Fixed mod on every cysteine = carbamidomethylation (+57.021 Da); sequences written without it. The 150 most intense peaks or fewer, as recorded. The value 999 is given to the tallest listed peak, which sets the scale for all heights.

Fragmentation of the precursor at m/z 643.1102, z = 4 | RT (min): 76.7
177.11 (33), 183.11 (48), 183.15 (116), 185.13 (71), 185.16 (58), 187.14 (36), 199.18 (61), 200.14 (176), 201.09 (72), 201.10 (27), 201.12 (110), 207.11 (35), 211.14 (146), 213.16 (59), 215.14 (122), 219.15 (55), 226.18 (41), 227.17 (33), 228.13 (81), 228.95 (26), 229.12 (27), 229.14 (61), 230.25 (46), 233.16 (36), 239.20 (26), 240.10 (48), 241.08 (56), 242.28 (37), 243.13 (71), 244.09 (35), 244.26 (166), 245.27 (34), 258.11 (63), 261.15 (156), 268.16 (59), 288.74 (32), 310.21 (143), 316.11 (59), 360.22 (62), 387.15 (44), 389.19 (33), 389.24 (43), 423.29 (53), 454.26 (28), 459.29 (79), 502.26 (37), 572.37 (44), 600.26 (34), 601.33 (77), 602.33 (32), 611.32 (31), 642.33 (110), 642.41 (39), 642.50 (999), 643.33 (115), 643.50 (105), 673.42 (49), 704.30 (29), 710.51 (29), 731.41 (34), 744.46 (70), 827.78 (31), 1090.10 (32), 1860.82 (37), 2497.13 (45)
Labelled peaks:
261.15 y2
459.29 y4
601.33 b6
744.46 y7
360.22 y3
673.42 y6
572.37 y5
502.26 b5
Possible peptides:
* SGFPIVIIAEDIEQEALATLVVNK (confidence 90%)
PTMs: none
Theoretical neutral mass: 2568.4051 Da
Mass error: +2.6 ppm
Explained intensity: 12%
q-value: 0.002
Order not fixed by the main ion series: S1-I5, I7-L17, N23-K24

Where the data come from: Digestion was done with trypsin. The method of fragmentation was HCD.